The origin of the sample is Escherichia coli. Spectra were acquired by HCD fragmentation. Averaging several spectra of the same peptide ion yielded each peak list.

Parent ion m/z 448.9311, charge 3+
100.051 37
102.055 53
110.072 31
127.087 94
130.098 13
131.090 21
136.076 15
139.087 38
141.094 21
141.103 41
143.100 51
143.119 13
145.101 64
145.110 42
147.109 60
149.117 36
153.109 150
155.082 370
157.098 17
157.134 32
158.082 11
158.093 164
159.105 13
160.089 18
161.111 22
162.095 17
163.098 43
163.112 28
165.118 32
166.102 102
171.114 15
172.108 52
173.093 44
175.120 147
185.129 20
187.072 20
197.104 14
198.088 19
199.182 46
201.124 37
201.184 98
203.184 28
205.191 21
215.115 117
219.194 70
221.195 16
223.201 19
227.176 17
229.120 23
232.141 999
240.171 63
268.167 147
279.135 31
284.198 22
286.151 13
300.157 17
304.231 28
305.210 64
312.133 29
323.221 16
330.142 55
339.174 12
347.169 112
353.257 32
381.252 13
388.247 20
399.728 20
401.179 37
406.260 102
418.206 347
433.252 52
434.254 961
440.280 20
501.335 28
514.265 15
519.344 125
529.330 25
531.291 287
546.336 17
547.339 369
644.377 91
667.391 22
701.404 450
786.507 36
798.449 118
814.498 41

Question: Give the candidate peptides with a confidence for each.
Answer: {"(itraq8)-ELPGLIADGR": 0.99}

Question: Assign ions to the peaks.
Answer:
175.120	y1
232.141	y2
347.169	y3
418.206	y4
531.291	y5
798.449	y8
399.728	y8²⁺
434.254	b1
547.339	b2
814.498	b5
158.093	y1-NH3
215.115	y2-NH3
330.142	y3-NH3
401.179	y4-NH3
514.265	y5-NH3
529.330	b2-H2O
406.260	a1
519.344	a2
786.507	a5
127.087	internal PG-CO
143.119	internal GL-CO
155.082	internal PG
157.134	internal IA-CO
171.114	internal GL
185.129	internal IA
187.072	internal AD
199.182	internal LI-CO
227.176	internal LI
268.167	internal LPG
284.198	internal GLI
300.157	internal IAD
381.252	internal LPGL
102.055	imm. E
305.210	cleaved tag